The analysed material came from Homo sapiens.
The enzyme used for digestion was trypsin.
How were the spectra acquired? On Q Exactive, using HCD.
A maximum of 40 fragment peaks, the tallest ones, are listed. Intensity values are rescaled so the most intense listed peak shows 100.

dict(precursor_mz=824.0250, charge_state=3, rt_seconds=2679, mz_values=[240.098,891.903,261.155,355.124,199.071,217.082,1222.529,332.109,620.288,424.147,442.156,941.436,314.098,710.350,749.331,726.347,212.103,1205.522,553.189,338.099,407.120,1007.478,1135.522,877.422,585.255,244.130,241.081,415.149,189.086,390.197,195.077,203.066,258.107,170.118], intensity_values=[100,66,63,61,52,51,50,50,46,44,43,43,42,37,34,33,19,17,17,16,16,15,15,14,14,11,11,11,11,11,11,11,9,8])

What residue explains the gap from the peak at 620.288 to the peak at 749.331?
The difference is 129.043, which corresponds to glutamate (E), residue mass 129.043.

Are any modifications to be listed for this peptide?
No modification to report.

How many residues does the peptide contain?
Length: 21 residues.

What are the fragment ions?
189.086 internal SE-CO; 199.071 internal SE-H2O; 203.066 internal DS; 217.082 internal SE; 240.098 b2-H2O; 241.081 b2-NH3; 244.130 y2-NH3; 258.107 b2; 261.155 y2; 314.098 internal DSE-H2O; 332.109 internal DSE; 355.124 b3-H2O; 390.197 y3; 442.156 b4-H2O; 620.288 y5; 726.347 y12++; 749.331 y6; 877.422 y7; 891.903 y15++; 941.436 y16++; 1135.522 y9; 1205.522 y10-NH3; 1222.529 y10

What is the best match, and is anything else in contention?
EQDSEVSEDTKSEEKETEENK (prob. 0.99)

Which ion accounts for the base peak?
The annotation at m/z 240.098 is b2-H2O, which stands for the first 2 residues (EQ), charge 1+ after loss of water.

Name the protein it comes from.
SWI/SNF complex subunit SMARCC1 (SMARCC1, Q92922), residues 819 to 839.

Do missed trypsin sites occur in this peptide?
2, C-terminal to K11 and K15.

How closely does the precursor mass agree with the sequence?
The expected m/z is 824.0244, making the error +0.7 ppm.